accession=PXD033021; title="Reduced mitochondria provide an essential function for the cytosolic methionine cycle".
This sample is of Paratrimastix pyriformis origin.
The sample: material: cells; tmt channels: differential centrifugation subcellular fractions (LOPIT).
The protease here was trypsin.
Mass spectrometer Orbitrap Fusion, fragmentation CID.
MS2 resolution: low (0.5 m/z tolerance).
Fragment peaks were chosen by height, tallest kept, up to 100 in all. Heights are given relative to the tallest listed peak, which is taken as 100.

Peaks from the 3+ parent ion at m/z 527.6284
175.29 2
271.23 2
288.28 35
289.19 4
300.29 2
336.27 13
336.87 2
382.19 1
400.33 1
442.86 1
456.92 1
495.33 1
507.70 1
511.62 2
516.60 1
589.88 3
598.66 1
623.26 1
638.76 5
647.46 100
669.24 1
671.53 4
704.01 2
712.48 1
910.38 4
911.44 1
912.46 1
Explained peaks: {"288.28": "y2", "910.38": "y7", "671.53": "b4", "336.27": "b4^2", "647.46": "b9^2", "911.44": "y7 M+1"}
Peptide call: [+229.1629]-RVADQIHEDLR (0.99)
Calculated mass: 1579.8633 Da
Share of listed intensity explained: 80%
Bond coverage: 2 of 10
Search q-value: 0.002
Source protein: Glyceraldehyde-3-phosphate dehydrogenase (GAPDH3, A0SNX1)
Protein positions: 201-211
Species: Paratrimastix pyriformis